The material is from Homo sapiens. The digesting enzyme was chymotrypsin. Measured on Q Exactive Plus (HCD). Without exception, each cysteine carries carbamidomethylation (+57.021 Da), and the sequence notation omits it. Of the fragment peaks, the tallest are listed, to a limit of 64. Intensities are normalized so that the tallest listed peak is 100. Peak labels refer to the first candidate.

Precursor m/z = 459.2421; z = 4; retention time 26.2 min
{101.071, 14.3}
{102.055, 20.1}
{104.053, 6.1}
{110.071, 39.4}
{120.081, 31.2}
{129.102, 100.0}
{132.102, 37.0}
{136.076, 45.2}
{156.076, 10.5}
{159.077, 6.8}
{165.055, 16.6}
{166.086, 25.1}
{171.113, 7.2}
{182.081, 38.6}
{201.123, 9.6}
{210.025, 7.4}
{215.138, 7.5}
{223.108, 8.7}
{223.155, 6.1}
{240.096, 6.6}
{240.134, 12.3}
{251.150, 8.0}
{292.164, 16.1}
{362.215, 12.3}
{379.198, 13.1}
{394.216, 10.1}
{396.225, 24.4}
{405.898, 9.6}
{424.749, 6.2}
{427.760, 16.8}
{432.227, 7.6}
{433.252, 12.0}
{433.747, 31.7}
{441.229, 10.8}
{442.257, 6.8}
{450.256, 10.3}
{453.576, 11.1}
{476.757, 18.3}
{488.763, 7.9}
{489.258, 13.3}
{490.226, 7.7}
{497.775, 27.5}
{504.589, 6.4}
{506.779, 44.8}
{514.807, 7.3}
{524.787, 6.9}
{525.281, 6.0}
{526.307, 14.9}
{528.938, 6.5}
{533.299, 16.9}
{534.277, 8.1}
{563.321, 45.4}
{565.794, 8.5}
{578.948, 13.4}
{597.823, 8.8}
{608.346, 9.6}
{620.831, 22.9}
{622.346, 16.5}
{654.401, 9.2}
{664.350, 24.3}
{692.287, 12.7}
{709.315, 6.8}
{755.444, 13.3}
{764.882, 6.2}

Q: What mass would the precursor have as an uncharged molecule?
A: Result 1832.939 Da; calc: (m/z − 1.00728) × 4.

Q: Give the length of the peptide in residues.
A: The peptide is 15 residues long.

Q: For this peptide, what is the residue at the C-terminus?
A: Leucine or isoleucine (L/I)

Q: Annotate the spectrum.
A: 132.102 y1 +L, 526.307 y4 +TRH, 654.401 y5 +K, 755.444 y6 +T, 442.257 y7++ +Q, 506.779 y8++ +E, 563.321 y9++ +L, 620.831 y10++ +D, 664.350 y11++ +S, 292.164 b2 +KY, 379.198 b3 +S, 709.315 b6 +QSD, 251.150 y2-H2O, 433.252 y7-H2O++, 433.747 y7-NH3++, 497.775 y8-H2O++, 490.226 b4-NH3, 692.287 b6-NH3, 101.071 immonium Q, 102.055 immonium E, 110.071 immonium H, 136.076 immonium Y

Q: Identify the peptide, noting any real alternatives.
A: {"KYSQSDLEQTKTRHL": "99%"}